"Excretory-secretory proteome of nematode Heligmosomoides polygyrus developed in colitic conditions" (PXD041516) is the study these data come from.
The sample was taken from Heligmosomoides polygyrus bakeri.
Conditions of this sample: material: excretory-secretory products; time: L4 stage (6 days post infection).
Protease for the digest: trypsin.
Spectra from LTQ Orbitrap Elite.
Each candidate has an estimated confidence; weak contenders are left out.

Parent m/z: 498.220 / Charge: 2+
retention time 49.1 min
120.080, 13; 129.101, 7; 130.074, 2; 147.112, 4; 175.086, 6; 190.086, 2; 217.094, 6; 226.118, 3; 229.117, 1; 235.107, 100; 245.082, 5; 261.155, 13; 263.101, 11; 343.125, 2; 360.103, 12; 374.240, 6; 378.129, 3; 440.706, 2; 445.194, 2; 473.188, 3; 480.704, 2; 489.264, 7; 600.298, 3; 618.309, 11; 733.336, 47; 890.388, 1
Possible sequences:
  DFDEDLNK, 99%
PTMs: none; Formula: C42H62N10O18; Calculated mass: 994.4244 Da; Share of listed intensity explained: 89%; Protein: C-type lectin domain-containing protein (HPBE_LOCUS14505, A0A3P7ZD72); Position in protein: 611-618; Organism: Heligmosomoides polygyrus; Order not shown by the fragments: none
Fragment annotation:
imm. F	120.080
y1-H2O	129.101
y1	147.112
internal DL	229.117
a2	235.107
y2	261.155
b2	263.101
internal DED	360.103
y3	374.240
b3	378.129
y7²⁺	440.706
internal DEDL	473.188
y4	489.264
y5-H2O	600.298
y5	618.309
y6	733.336